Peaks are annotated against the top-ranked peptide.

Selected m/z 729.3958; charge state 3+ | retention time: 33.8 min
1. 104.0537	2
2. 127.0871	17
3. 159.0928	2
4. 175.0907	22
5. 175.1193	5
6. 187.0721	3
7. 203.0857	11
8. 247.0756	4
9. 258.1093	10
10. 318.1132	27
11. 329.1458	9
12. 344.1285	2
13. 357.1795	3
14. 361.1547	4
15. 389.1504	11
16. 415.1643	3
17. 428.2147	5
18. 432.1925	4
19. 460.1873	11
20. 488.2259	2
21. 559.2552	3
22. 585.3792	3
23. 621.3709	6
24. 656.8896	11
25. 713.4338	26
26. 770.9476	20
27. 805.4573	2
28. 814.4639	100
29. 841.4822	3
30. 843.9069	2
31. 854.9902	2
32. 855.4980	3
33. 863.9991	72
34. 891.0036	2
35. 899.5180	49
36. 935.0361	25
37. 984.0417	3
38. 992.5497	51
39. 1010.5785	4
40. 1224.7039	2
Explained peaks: immonium M = 104.0537; a2 = 175.0907; y1 = 175.1193; int DA = 187.0721; b2 = 203.0857; int MD = 247.0756; int DAA = 258.1093; b3 = 318.1132; int DAAV = 357.1795; a4 = 361.1547; b4 = 389.1504; a5 = 432.1925; b5 = 460.1873; b6 = 559.2552; y5 = 585.3792; y11++ = 621.3709; y12++ = 656.8896; y13++ = 713.4338; y14++ = 770.9476; y15-H2O++ = 805.4573; y15++ = 814.4639; y16-H2O++ = 854.9902; y16-H2O++ isotope = 855.4980; y16++ = 863.9991; y17-NH3++ = 891.0036; y17++ = 899.5180; y18++ = 935.0361; y19-NH3++ = 984.0417; y19++ = 992.5497; y9-NH3 = 1010.5785; y11-NH3 = 1224.7039
Putative peptide: AMDAAVSDLATITGQRPVITR [99%]
Error: +6.0 ppm
Backbone bonds with an ion: 11 of 20
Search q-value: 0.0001
Neutral mass: 2185.166 Da
Order not fixed by the main ion series: A1-M2, T11-R16, P17-T20

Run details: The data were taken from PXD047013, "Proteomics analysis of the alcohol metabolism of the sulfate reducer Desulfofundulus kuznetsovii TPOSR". The sample was prepared from Desulfofundulus sp. TPOSR. Sample details: strain: TPOSR (DSM 110707); genome: GCF_011393055.1; material: cells; treatment: lactate (20 mM) as electron donor; time: mid-exponential phase. Enzyme: trypsin. Measured on Orbitrap Exploris 480 (HCD).